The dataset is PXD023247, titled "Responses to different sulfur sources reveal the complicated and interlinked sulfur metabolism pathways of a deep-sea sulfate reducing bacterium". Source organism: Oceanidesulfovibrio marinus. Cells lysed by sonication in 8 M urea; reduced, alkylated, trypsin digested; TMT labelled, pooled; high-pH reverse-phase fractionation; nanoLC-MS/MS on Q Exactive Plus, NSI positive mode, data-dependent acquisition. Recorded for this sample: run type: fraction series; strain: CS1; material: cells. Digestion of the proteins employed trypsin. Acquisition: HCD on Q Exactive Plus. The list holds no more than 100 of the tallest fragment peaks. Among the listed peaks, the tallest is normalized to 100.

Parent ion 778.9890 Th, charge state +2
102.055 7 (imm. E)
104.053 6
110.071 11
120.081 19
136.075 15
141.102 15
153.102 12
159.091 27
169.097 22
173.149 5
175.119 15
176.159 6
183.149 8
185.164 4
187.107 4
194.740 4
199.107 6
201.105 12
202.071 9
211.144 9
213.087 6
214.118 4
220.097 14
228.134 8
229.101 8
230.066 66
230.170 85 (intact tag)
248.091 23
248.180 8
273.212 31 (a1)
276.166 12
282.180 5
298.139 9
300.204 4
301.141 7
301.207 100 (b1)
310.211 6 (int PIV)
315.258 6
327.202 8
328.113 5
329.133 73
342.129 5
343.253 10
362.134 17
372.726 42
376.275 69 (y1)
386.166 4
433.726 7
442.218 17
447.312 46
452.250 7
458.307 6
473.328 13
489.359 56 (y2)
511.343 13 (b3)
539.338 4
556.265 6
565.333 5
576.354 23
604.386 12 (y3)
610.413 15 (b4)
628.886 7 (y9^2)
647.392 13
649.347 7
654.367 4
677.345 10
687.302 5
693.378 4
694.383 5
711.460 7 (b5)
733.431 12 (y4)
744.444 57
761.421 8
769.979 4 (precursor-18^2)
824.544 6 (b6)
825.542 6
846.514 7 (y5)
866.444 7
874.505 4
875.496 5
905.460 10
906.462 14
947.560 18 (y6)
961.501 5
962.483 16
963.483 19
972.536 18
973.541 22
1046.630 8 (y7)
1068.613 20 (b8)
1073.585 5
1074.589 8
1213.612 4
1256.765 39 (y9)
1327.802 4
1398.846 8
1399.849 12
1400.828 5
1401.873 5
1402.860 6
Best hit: (tmt)-APIVTIEDLK(tmt)
ID confidence: 99%
Modified residues: a TMT 6/10/11-plex tag on the N-terminus and a TMT 6/10/11-plex tag on K10
Calculated mass: 1555.9591 Da
Precursor error: +2.8 ppm
Bond coverage: 8 of 9
Neutral mass: 1555.963 Da